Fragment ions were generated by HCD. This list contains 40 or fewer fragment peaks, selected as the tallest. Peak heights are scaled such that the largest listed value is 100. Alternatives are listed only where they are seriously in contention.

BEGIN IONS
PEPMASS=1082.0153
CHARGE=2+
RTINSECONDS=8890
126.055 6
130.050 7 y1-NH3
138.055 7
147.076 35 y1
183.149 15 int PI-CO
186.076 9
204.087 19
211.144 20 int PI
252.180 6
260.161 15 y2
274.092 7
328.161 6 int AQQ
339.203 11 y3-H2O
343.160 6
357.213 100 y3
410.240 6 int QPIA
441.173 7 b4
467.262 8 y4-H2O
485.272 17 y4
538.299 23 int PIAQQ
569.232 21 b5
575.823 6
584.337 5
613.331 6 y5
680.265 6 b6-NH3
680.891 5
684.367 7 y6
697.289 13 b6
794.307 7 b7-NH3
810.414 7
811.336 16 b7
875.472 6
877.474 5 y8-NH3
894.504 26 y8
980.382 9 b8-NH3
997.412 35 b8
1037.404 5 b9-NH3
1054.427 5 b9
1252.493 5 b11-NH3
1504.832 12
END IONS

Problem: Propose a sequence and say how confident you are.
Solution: (-17.03)-QTNNQQNWGSQPIAQQPLQ
Chance of being right: 99%

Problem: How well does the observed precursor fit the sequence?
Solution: Referenced to the computed m/z of 1082.0143, the error is +0.9 ppm.

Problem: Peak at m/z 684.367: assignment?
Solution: Ion: y6. m/z: 684.367. Corresponds to the last 6 residues (AQQPLQ), charge 1+.